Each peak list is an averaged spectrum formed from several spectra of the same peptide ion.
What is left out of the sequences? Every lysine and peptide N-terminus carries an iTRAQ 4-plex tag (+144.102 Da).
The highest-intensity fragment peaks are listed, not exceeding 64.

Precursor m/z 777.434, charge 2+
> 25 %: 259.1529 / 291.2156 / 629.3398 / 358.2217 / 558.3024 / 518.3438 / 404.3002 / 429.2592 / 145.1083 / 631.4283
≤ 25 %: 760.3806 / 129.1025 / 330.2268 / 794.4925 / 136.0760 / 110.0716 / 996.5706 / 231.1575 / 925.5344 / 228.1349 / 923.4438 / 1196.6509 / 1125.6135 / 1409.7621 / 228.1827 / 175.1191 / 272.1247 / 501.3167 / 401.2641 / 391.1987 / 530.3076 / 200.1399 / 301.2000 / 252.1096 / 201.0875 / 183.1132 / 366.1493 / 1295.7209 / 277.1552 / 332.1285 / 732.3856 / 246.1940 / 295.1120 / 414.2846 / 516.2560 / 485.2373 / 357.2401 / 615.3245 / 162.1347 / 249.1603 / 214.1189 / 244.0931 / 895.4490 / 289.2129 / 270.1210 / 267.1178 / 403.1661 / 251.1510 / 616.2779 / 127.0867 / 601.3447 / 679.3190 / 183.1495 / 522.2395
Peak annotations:
136.0760,Y immonium
145.1083,cleaved tag
200.1399,int LN-CO
201.0875,int AE
228.1349,int LN
231.1575,a1
249.1603,int YL-CO
259.1529,b1
267.1178,int MY-CO
272.1247,int AEA
277.1552,int YL
291.2156,y1
295.1120,int MY
330.2268,a2
332.1285,int EAM
358.2217,b2
366.1493,int AMY
391.1987,int YLN
401.2641,a3
403.1661,int AEAM
404.3002,y2
429.2592,b3
501.3167,y3-NH3
518.3438,y3
522.2395,int MYLN
530.3076,a4
558.3024,b4
601.3447,a5
629.3398,b5
631.4283,y4
732.3856,a6
760.3806,b6
794.4925,y5
895.4490,a7
923.4438,b7
925.5344,y6
996.5706,y7
1125.6135,y8
1196.6509,y9
1295.7209,y10
Peptide matches:
1. NVAEAMYLNIK, firm, 99%
Modifications: only the fixed ones
Elemental formula: C64[13C]6H116N16[15N]2O19S
Calculated monoisotopic mass: 1552.8527 Da
Protein match: Cytoadherence-linked asexual protein 3.1 (CLAG3.1, O77310)
Protein's organism: Plasmodium falciparum
Order not shown by the fragments: none

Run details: Organism: Plasmodium falciparum. Fragmentation method: HCD.